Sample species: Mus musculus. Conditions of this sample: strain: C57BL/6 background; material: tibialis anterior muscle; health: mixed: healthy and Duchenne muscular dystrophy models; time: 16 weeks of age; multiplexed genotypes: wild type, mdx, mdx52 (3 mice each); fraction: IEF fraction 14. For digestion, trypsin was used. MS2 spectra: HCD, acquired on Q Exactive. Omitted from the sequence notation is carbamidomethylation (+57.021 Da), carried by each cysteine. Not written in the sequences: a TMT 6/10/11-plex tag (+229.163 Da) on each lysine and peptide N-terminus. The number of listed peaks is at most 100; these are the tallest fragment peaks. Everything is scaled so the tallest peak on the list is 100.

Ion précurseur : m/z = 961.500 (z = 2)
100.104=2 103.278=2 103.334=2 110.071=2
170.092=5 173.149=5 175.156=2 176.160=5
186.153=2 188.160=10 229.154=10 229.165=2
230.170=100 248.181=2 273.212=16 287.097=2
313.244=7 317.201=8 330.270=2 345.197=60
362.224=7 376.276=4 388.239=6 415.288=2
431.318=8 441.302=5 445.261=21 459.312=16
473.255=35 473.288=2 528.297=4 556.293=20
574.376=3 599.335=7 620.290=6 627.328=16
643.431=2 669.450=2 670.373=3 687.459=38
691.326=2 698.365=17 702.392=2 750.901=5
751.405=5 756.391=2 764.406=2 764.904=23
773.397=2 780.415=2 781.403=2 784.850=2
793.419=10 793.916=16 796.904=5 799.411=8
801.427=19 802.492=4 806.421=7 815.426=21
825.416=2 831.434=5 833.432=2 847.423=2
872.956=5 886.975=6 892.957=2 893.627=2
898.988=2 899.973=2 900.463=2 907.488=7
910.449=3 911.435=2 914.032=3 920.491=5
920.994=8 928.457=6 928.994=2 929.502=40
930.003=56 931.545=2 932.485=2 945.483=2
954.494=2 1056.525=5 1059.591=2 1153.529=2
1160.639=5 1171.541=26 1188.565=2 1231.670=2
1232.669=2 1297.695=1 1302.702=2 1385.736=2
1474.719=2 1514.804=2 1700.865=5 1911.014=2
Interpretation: DQM(ox)AATEQDKTPL
Conf.: almost certain
Elemental formula: C75[13C]8H138N18[15N]2O29S | Calculated monoisotopic mass: 1920.9868 Da | Measured neutral mass: 1920.985 Da
Peak assignments:
mz,ion
229.15,y2
230.17,intact tag
317.20,a1
345.20,b1
445.26,a2
473.26,b2
556.29,b3-CH4SO
620.29,b3
627.33,b4-CH4SO
669.45,y4-H2O
687.46,y4
691.33,b4
698.37,b5-CH4SO
796.90,b10++
799.41,b6-CH4SO
802.49,y5
847.42,b11++
928.46,b7-CH4SO
929.50,p-CH4SO++
930.00,p-CH4SO++ M+1
1059.59,y7
1160.64,y8
1171.54,b9-CH4SO
1231.67,y9
1232.67,y9 M+1
1302.70,y10
1385.74,y11-CH4SO